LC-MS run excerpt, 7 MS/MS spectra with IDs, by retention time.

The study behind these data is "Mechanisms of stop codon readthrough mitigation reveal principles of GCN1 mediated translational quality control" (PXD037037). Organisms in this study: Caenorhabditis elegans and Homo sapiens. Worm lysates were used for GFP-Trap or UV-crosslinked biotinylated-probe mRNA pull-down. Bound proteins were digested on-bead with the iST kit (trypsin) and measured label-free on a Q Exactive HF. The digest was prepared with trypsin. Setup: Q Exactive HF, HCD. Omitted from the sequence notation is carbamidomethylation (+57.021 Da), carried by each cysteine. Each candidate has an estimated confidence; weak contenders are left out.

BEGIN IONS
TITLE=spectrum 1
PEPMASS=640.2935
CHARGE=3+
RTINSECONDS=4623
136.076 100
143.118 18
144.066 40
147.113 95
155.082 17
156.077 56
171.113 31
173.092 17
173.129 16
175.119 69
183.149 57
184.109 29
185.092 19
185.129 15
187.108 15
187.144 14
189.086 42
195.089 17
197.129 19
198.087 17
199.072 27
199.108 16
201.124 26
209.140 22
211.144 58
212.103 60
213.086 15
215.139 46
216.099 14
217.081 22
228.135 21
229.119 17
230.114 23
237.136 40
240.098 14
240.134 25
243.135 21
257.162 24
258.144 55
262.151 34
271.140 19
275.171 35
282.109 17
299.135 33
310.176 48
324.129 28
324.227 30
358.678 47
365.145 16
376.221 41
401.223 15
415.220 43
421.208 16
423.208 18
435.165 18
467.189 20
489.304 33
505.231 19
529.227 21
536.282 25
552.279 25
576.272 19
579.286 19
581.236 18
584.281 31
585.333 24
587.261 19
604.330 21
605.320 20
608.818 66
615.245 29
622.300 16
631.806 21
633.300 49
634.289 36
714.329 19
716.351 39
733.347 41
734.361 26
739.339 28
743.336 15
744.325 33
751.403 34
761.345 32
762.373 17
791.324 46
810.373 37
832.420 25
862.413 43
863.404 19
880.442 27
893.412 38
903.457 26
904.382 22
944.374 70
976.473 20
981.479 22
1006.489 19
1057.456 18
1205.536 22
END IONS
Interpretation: DTNFHVDDLTQGHEYK [99%]
PTMs: none
Formula: C83H119N23O30
Theoretical neutral mass: 1917.8493 Da
Precursor error: +4.9 ppm
Intensity explained: 28%
Protein: Twitchin (unc-22, Q23551)
Protein's organism: Caenorhabditis elegans
Measured neutral mass: 1917.859 Da
Fragment ions:
y1 147.113
y2 310.176
y4 576.272
y5 633.300
y6 761.345
y7 862.413
y10 1205.536
b2 217.081
b5 615.245
b6 714.329
b8 944.374
b9 1057.456
b9²⁺ 529.227
y3-H2O 421.208
y6-H2O 743.336
y6-NH3 744.325
y15-H2O²⁺ 893.412
b2-H2O 199.072
a2 189.086
parent-H2O³⁺ 634.289
internal-GHE 324.129
internal-HVDD 467.189
imm Y 136.076

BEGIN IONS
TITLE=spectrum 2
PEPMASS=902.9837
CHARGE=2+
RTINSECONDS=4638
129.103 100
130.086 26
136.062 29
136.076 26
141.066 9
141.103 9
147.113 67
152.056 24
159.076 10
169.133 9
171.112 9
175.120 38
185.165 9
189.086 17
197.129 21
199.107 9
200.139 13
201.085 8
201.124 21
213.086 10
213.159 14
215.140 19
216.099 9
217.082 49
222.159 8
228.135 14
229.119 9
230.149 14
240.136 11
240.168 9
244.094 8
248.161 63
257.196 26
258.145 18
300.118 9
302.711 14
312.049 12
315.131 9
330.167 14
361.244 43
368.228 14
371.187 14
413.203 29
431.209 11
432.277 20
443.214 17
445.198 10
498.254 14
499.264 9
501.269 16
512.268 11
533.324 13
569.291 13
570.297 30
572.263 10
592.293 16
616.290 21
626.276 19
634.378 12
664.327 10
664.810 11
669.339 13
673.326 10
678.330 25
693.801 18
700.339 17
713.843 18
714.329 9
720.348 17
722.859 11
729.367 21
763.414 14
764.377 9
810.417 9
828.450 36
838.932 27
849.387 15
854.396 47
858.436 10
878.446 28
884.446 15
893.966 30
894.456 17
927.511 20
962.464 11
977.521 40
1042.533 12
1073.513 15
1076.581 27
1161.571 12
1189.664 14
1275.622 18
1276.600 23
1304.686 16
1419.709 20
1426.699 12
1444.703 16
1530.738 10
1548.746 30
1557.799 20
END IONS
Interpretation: KKEDDLVVDETTALTK [99%]
PTMs: none
Formula: C77H133N19O30
Theoretical neutral mass: 1803.9466 Da
Precursor error: +3.5 ppm
Intensity explained: 56%
Protein: Zinc transporter ZIP3 (zipt-2.4, P91348)
Protein's organism: Caenorhabditis elegans
Measured neutral mass: 1803.953 Da
Fragment ions:
y1 147.113
y2 248.161
y3 361.244
y4 432.277
y5 533.324
y6 634.378
y7 763.414
y8 878.446
y9 977.521
y10 1076.581
y11 1189.664
y12 1304.686
y13 1419.709
y14 1548.746
y15²⁺ 838.932
b2 257.196
b4 501.269
b5 616.290
b6 729.367
b7 828.450
b8 927.511
b9 1042.533
b13 1444.703
b13²⁺ 722.859
b14 1557.799
y1-H2O 129.103
y1-NH3 130.086
y2-H2O 230.149
y8-NH3²⁺ 431.209
y14-H2O 1530.738
b2-NH3 240.168
b3-H2O 368.228
b12-H2O²⁺ 678.330
b13-H2O 1426.699
b13-H2O²⁺ 713.843
parent-H2O²⁺ 893.966
parent-NH3²⁺ 894.456
internal-LV-CO 185.165
internal-LT-H2O 197.129
internal-DL-CO 201.124
internal-LV 213.159
internal-LT 215.140
internal-DL 229.119
internal-KE-H2O 240.136
internal-KE 258.145
internal-DDLV 443.214

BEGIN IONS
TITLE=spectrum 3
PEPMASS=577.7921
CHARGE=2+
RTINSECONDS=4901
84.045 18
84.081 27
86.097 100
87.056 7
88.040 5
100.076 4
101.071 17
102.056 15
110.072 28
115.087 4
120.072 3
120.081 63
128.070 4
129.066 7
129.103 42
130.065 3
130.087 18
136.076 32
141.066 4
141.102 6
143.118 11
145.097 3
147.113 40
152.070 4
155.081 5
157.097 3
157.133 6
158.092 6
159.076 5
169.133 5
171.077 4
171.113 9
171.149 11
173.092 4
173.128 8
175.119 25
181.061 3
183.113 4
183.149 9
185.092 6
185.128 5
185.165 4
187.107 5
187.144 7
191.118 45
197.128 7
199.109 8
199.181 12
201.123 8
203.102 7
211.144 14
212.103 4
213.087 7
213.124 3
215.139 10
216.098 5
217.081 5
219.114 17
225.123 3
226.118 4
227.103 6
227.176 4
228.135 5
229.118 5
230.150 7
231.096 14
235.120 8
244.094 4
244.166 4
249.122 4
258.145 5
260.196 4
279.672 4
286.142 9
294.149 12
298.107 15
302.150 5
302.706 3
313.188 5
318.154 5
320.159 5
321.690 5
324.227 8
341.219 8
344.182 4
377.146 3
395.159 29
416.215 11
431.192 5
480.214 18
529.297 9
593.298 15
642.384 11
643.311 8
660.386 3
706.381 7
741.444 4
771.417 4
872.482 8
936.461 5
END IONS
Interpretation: AFTEIIGEM[+15.9949]K [99%]
PTMs: oxidation on M9
Formula: C51H83N11O17S
Theoretical neutral mass: 1153.5689 Da
Precursor error: +0.6 ppm
Intensity explained: 47%
Protein: Small ribosomal subunit protein mS39 (let-630, Q9N584)
Protein's organism: Caenorhabditis elegans
Measured neutral mass: 1153.570 Da
Fragment ions:
y1 147.113
y2 294.149
y4 480.214
y5 593.298
y6 706.381
y8 936.461
b2 219.114
b3 320.159
y1-H2O 129.103
y1-NH3 130.087
y2-CH4SO 230.150
y4-CH4SO 416.215
y5-CH4SO 529.297
y6-CH4SO 642.384
b3-H2O 302.150
b4-H2O 431.192
a2 191.118
internal-TEI 344.182
imm E-H2O 84.045
imm K-NH3 84.081
imm L/I 86.097
imm E 102.056
imm F 120.081

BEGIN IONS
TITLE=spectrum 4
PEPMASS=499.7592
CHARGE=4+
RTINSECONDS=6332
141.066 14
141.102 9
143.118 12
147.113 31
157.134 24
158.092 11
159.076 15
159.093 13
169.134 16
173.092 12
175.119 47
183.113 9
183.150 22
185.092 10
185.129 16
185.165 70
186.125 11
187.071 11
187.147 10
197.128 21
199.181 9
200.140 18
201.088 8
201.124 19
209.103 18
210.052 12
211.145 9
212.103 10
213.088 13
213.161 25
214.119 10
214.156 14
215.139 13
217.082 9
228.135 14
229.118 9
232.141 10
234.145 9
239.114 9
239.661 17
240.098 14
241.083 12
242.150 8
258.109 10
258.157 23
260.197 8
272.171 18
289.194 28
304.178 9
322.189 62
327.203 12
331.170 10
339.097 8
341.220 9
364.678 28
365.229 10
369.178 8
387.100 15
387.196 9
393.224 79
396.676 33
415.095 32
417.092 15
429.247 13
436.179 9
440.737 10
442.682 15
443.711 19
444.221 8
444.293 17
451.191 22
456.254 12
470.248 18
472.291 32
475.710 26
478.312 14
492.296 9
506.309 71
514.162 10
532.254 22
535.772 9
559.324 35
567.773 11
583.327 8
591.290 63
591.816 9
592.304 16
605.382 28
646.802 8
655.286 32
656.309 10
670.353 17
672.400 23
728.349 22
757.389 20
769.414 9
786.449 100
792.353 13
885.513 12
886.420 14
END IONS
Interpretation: ALHALVQEALGTHGFEM[+15.9949]R [99%]
PTMs: oxidation on M17
Formula: C87H138N26O26S
Theoretical neutral mass: 1994.9996 Da
Precursor error: +4.0 ppm
Intensity explained: 39%
Protein: Probable delta-1-pyrroline-5-carboxylate synthase (alh-13, P54889)
Protein's organism: Caenorhabditis elegans
Measured neutral mass: 1995.008 Da
Fragment ions:
y1 175.119
y3 451.191
y5 655.286
y6 792.353
y6²⁺ 396.676
y8²⁺ 475.710
y9²⁺ 532.254
y10²⁺ 567.773
b2 185.129
b3 322.189
b4 393.224
b5 506.309
b6 605.382
y1-NH3 158.092
y2-CH4SO 258.157
y5-CH4SO 591.290
y6-CH4SO 728.349
y6-CH4SO²⁺ 364.678
y8-CH4SO 886.420
y8-CH4SO²⁺ 443.711
y10-CH4SO²⁺ 535.772
b3-H2O 304.178
a2 157.134
a4 365.229
a5 478.312
internal-ALG 242.150
internal-LVQ 341.220

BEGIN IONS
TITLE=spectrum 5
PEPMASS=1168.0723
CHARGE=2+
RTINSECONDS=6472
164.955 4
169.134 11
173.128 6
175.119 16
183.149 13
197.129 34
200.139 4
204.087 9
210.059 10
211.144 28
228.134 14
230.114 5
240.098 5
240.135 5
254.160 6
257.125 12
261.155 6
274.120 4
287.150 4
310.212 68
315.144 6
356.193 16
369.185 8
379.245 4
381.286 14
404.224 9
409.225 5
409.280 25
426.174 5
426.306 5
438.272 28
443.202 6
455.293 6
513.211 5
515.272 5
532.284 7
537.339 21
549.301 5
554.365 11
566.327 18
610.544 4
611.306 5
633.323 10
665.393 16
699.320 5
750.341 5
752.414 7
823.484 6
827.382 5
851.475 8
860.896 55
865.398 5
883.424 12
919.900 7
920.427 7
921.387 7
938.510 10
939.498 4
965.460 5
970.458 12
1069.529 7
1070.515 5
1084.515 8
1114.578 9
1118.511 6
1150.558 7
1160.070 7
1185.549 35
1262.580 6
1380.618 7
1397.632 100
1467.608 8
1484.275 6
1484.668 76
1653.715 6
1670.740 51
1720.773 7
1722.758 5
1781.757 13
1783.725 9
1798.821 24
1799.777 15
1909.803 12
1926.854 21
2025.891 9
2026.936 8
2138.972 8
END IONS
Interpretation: VPLVQQWSPDTNSSYTQTQR [99%]
PTMs: none
Formula: C101H155N29O35
Theoretical neutral mass: 2334.1240 Da
Precursor error: +2.6 ppm
Intensity explained: 70%
Protein: Calcium-transporting ATPase (mca-3, O76832)
Protein's organism: Caenorhabditis elegans
Measured neutral mass: 2334.130 Da
Fragment ions:
y1 175.119
y3 404.224
y4 532.284
y5 633.323
y7 883.424
y8 970.458
y9 1084.515
y10 1185.549
y12 1397.632
y12²⁺ 699.320
y13 1484.668
y14 1670.740
y15 1798.821
y16 1926.854
b2 197.129
b3 310.212
b4 409.280
b5 537.339
b6 665.393
b7 851.475
b8 938.510
y12-NH3 1380.618
y14-NH3 1653.715
y15-NH3 1781.757
y16-NH3 1909.803
a2 169.134
a4 381.286
a7 823.484
internal-PL-CO 183.149
internal-VQ-CO 200.139
internal-PL 211.144
internal-VQ 228.134
internal-TQ 230.114
internal-QQ 257.125
internal-WS 274.120
internal-QW-CO 287.150
internal-QW 315.144
internal-VQQ 356.193
internal-PLVQ 438.272
internal-QQW 443.202
internal-PLVQQ 566.327
internal-PLVQQW 752.414

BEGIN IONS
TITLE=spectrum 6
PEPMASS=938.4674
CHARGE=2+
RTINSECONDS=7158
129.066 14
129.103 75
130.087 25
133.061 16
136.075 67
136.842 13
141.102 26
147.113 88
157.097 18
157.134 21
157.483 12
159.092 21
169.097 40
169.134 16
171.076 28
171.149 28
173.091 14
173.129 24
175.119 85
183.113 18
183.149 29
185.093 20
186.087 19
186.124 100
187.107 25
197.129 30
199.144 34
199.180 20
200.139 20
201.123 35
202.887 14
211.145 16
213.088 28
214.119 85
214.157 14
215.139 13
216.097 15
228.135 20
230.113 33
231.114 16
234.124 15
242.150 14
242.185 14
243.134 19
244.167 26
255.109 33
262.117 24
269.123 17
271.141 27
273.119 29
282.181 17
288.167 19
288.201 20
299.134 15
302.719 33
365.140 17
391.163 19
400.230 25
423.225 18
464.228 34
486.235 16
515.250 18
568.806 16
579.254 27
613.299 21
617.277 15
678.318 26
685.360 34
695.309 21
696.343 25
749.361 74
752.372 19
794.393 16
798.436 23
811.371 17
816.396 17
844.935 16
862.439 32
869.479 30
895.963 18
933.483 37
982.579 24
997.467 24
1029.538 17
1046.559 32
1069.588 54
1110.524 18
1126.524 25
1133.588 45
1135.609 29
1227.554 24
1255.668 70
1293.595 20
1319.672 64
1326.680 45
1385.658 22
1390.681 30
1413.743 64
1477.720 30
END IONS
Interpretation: NVGQSAGESLAIAVDM[+15.9949]AAR [99%]
PTMs: oxidation on M16
Formula: C76H130N24O29S
Theoretical neutral mass: 1874.9156 Da
Precursor error: +2.5 ppm
Intensity explained: 37%
Protein: Large ribosomal subunit protein mL44 (mrpl-44, P34384)
Protein's organism: Caenorhabditis elegans
Measured neutral mass: 1874.920 Da
Fragment ions:
y1 175.119
y4 464.228
y5 579.254
y6 678.318
y7 749.361
y8 862.439
y9 933.483
y10 1046.559
y11 1133.588
y13 1319.672
y14 1390.681
y15 1477.720
b2 214.119
b3 271.141
b5 486.235
y4-CH4SO 400.230
y7-CH4SO 685.360
y9-CH4SO 869.479
y10-NH3 1029.538
y13-CH4SO 1255.668
y16-H2O²⁺ 794.393
b11-NH3 997.467
b12-NH3 1110.524
a2 186.124
internal-SAG 216.097
internal-GQS-H2O 255.109
internal-GQS 273.119

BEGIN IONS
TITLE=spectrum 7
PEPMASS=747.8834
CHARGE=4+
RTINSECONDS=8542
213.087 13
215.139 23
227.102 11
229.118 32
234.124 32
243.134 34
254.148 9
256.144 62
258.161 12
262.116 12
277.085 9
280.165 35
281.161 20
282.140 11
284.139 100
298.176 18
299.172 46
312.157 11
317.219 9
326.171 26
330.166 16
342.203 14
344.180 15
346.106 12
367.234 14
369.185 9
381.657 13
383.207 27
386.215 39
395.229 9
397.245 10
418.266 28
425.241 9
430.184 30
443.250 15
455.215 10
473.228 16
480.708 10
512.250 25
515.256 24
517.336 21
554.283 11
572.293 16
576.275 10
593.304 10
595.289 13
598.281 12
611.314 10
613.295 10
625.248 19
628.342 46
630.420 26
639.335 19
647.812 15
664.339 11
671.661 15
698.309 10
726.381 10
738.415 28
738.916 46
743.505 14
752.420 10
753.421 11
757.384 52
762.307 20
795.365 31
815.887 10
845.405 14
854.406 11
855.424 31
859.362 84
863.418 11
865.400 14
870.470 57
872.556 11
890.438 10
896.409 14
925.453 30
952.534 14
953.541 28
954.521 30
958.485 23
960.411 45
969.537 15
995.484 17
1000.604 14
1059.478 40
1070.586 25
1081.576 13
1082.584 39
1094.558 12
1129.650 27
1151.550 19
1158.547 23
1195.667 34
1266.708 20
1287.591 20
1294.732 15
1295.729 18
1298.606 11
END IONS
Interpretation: NFAAIHAEAPEFVEM[+15.9949]SVEQEILVTGIK [90%]
PTMs: oxidation on M15
Formula: C134H210N32O43S
Theoretical neutral mass: 2987.4950 Da
Precursor error: +3.2 ppm
Intensity explained: 13%
Protein: ATP synthase subunit beta, mitochondrial (atp-2, P46561)
Protein's organism: Caenorhabditis elegans
Measured neutral mass: 2987.504 Da
Fragment ions:
y3 317.219
y4 418.266
y5 517.336
y6 630.420
y7 743.505
y8 872.556
y9 1000.604
y10 1129.650
b2 262.116
b8 854.406
b9 925.453
b11 1151.550
b11²⁺ 576.275
b12 1298.606
a2 234.124
Further peaks fit a co-eluting peptide: QAVIESLITEYVK (2+), giving b3 299.172, y5 639.335, y6 752.420, y8 952.534, y9 1081.576